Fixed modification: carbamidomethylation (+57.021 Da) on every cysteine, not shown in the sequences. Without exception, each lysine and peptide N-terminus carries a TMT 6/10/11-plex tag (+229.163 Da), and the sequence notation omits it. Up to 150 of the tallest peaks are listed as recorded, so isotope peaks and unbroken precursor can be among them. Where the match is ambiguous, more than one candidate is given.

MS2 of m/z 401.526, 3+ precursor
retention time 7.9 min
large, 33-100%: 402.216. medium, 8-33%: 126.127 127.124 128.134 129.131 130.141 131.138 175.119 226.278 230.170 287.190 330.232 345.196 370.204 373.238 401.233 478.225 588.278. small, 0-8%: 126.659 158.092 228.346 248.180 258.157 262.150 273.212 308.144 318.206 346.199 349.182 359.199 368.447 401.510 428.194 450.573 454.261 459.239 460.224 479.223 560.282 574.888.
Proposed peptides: {"GDGEHESSR": "secure"}
Mods: only the fixed ones; Matched intensity: 39%; Cleavages seen: 7 of 8; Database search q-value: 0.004; Protein match: Fidgetin-like protein 1 (FIGNL1, Q6PIW4); Location: 510-518; Species: Homo sapiens; Observed mass: 1201.556 Da; Order not fixed by the main ion series: D2-G3
Ions assigned: reporter ion (126.127), reporter ion (130.141), reporter ion (127.124), b1 (287.190), tag ion (230.170), reporter ion (128.134), reporter ion (129.131), reporter ion (131.138), y1 (175.119), y4 (478.225), b4 (588.278), a4 (560.282), y3 (349.182), y5++ (308.144), b3 (459.239), y1-NH3 (158.092), y2 (262.150)

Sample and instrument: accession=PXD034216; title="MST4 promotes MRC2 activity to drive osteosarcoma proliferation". The sample was obtained from Homo sapiens. Experimental condition: strain: SaOS-2; material: osteosarcoma cells; tmt mix: MST4 overexpression and empty vector control, three replicates each. Proteolysis was carried out with trypsin. Spectra were recorded on Orbitrap Fusion using HCD fragmentation.